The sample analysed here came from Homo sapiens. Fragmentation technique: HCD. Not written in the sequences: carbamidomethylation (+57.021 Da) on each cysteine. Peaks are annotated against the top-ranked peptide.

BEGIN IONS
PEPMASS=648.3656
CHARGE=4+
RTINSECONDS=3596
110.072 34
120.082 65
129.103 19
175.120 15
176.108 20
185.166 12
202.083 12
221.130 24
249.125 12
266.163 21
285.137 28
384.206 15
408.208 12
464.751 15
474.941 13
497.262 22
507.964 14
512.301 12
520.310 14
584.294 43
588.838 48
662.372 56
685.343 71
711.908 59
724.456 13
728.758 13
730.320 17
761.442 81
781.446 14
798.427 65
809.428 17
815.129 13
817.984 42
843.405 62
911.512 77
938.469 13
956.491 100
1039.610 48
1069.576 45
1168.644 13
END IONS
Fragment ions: [(956.491, "b(9)"), (761.442, "y(13)^2+"), (911.512, "y(8)"), (685.343, "y(6)"), (120.082, "imm(F)"), (798.427, "y(7)"), (843.405, "b(8)"), (711.908, "y(12)^2+"), (662.372, "y(11)^2+"), (588.838, "y(10)^2+"), (1039.610, "y(9)"), (1069.576, "b(10)"), (584.294, "y(5)"), (817.984, "y(14)^2+"), (110.072, "imm(H)"), (285.137, "internal FH"), (221.130, "a(2)"), (497.262, "y(4)"), (266.163, "internal HK"), (730.320, "b(7)"), (175.120, "y(1)"), (384.206, "internal VFH"), (507.964, "y(13)^3+"), (781.446, "y(21)^3+"), (520.310, "y(9)^2+"), (728.758, "y(19)^3+"), (1168.644, "b(11)"), (474.941, "y(12)^3+"), (815.129, "y(22)^3+"), (249.125, "b(2)"), (512.301, "internal VFHK")]
Ranking:
#1 FTGTHADLLIVVFHKIITSGHQR: 0.99
Error: +5.9 ppm | Bond coverage: 17 of 22 | Protein: Protein HID1 (HID1, Q8IV36) | Species: Homo sapiens | Order not fixed by the main ion series: G3-T4, H5-D7, G20-Q22